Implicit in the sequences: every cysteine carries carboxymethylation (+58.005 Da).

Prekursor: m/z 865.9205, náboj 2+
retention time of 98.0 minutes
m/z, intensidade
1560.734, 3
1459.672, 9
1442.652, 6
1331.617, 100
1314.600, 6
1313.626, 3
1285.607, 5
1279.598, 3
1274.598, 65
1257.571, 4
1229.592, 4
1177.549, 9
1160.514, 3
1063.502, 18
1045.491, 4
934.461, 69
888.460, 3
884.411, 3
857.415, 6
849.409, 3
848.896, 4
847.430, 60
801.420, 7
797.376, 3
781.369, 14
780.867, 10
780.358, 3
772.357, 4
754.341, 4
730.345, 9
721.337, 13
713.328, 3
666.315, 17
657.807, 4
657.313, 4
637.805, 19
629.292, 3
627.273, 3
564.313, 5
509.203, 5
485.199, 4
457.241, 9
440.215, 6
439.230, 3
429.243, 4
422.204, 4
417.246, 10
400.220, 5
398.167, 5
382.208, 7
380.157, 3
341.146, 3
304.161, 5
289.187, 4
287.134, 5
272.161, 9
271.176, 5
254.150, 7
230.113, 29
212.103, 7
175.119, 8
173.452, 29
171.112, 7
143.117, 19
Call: GITQGPNESPS(fo)AFLER (confidence 85%); alternatively another sequence or form (confidence 15%)
Theoretical neutral mass: 1729.8271 Da
Mass error: -0.4 ppm
Bond coverage: 12 of 15
Measured neutral mass: 1729.826 Da
Residues whose order the peaks leave open: G1-I2, P10-A12
Identified fragments: a2 at 143.117, b2 at 171.112, y1 at 175.119, internal PN at 212.103, internal TQ at 230.113, b3-H2O at 254.150, b3 at 272.161, y2-NH3 at 287.134, y2 at 304.161, internal PNE at 341.146, b4-H2O at 382.208, internal GPNE at 398.167, b4 at 400.220, y3 at 417.246, a5 at 429.243, b5-H2O at 439.230, b5-NH3 at 440.215, b5 at 457.241, y4 at 564.313, y11-NH3²⁺ at 629.292, y11²⁺ at 637.805, y12-H2O²⁺ at 657.313, y12-NH3²⁺ at 657.807, y12²⁺ at 666.315, y13-H2O²⁺ at 721.337, y13²⁺ at 730.345, y14-NH3²⁺ at 772.357, b8-NH3 at 780.358, y14²⁺ at 780.867, y14²⁺ iso1 at 781.369, b8 at 797.376, y7 at 847.430, precursor-NH3²⁺ at 857.415, b9 at 884.411, y8 at 934.461, y9-H2O at 1045.491, y9 at 1063.502, y10-NH3 at 1160.514, y10 at 1177.549, y11-NH3 at 1257.571, y11 at 1274.598, y12-H2O at 1313.626, b13 at 1314.600, y12 at 1331.617, y13-NH3 at 1442.652, y13 at 1459.672, y14 at 1560.734

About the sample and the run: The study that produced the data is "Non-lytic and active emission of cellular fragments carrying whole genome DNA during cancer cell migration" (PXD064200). Sample source (organism): Mus musculus. Proteolytic enzyme: trypsin. Analysis was carried out on Orbitrap Fusion.